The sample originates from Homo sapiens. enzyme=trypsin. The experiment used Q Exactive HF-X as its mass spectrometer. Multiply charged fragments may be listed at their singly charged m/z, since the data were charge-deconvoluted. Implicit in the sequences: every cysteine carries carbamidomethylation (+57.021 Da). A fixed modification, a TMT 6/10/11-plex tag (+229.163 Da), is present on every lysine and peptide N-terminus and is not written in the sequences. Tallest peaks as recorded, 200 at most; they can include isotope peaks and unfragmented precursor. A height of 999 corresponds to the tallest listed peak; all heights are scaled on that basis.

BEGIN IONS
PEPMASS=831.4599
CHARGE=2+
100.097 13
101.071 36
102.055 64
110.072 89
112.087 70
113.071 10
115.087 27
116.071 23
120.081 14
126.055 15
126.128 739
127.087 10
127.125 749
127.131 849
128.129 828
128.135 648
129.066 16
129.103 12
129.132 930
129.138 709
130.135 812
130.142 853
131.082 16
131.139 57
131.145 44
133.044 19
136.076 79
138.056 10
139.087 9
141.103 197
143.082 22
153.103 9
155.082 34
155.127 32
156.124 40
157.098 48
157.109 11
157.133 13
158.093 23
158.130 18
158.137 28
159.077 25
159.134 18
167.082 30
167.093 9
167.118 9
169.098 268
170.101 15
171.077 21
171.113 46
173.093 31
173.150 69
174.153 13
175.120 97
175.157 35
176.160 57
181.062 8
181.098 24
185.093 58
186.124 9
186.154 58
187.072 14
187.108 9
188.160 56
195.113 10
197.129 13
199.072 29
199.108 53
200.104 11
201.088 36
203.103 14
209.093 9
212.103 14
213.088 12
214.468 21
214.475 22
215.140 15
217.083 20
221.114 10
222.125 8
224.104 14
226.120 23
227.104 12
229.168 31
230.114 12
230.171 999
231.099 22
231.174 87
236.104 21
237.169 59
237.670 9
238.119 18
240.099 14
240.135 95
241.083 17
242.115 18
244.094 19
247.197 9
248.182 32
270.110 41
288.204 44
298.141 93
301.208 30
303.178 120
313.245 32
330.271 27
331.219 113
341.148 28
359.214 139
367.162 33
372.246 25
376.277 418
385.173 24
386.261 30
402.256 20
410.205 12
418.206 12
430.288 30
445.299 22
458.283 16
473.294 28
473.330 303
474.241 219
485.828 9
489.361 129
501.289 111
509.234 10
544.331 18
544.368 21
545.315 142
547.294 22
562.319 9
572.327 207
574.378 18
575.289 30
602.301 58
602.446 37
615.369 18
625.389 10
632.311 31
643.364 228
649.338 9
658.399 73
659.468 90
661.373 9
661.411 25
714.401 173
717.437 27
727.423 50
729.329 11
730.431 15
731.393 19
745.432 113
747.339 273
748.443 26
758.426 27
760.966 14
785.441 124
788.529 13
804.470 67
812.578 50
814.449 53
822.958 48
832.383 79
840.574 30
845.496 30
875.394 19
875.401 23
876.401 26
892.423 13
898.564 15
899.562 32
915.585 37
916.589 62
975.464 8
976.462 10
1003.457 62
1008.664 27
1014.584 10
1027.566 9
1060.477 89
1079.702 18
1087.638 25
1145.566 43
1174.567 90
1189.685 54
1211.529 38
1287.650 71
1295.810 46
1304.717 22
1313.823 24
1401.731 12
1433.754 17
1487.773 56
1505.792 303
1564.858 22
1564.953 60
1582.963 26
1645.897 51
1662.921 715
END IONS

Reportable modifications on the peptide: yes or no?
No, none.

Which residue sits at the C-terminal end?
It is lysine (K).

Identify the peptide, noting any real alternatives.
EDTGDQQGLLK
Probability correct: 99%

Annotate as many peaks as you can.
cleaved tag 230.171, reporter 129.132, reporter 130.142, reporter 127.131, reporter 128.129, reporter 130.135, reporter 127.125, reporter 126.128, reporter 129.138, reporter 128.135, y1 376.277, b5 747.339, b2 474.241, b1 359.214, y2 489.361, a1 331.219, y4 659.468, b8 1060.477, cleaved tag 13C 231.174, imm(E) 102.055, b7 1003.457, reporter 131.139, reporter 131.145, y3 602.446, y6 915.585, imm(Q) 101.071, b4 632.311, b3 575.289, y8 1087.638, b6 875.401, a3 547.294, y6-NH3 898.564, b5-H2O 729.329, a7 13C 976.462, a7 975.464

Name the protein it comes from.
Chromatin assembly factor 1 subunit A (CHAF1A, Q13111), residues 152 to 162.

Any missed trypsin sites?
No, none.

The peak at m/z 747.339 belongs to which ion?
The ion b5 accounts for m/z 747.339: the first 5 residues (EDTGD), charge 1+.

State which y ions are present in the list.
y1, y2, y3, y4, y6 and y8.